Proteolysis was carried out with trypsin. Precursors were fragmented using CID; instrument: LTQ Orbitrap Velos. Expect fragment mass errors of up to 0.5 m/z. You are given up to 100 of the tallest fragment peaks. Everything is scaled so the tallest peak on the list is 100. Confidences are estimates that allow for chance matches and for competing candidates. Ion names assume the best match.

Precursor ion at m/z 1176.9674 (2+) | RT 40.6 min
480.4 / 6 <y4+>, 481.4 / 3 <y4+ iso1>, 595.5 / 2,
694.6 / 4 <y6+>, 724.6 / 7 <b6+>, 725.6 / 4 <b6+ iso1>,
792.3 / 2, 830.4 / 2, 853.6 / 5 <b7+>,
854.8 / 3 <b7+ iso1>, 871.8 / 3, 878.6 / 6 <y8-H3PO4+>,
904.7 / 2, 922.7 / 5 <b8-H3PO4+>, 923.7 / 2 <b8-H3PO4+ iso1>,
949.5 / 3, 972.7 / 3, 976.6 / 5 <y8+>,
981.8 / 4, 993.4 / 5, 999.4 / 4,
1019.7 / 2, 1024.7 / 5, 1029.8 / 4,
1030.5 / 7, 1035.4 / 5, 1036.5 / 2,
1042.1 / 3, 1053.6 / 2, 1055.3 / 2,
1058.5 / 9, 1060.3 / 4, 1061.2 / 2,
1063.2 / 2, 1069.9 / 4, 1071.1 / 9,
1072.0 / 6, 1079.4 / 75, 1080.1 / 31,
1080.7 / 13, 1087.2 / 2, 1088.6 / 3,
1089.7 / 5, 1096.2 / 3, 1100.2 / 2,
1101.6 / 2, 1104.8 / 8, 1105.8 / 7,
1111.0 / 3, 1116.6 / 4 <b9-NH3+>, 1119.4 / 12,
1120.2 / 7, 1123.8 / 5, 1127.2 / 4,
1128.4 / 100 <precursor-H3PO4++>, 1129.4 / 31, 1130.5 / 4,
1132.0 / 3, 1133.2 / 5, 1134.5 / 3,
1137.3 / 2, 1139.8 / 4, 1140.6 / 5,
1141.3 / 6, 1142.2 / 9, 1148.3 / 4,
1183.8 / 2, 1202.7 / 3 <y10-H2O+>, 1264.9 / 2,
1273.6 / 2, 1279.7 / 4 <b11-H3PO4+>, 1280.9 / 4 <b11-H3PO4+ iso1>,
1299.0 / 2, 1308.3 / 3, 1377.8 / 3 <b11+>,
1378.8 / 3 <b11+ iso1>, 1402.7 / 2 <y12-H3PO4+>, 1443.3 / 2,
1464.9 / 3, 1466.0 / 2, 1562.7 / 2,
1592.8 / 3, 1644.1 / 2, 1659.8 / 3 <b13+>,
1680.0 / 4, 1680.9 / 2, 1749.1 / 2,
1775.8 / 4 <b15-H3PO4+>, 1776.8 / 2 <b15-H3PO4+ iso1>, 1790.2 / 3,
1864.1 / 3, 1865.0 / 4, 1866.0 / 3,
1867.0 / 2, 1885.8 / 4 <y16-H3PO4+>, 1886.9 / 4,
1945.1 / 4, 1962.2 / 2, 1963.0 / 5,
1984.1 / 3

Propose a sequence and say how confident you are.
RNVPQEES(+79.97)LEDS(+79.97)DVDADFK
Posterior probability: 99%

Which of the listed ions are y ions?
y4, y6 and y8.

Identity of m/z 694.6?
Ion y6+ is the peak at m/z 694.6: the last 6 residues (VDADFK), charge 1+.

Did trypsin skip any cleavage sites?
Cleavage did not occur after R1; the total is 1.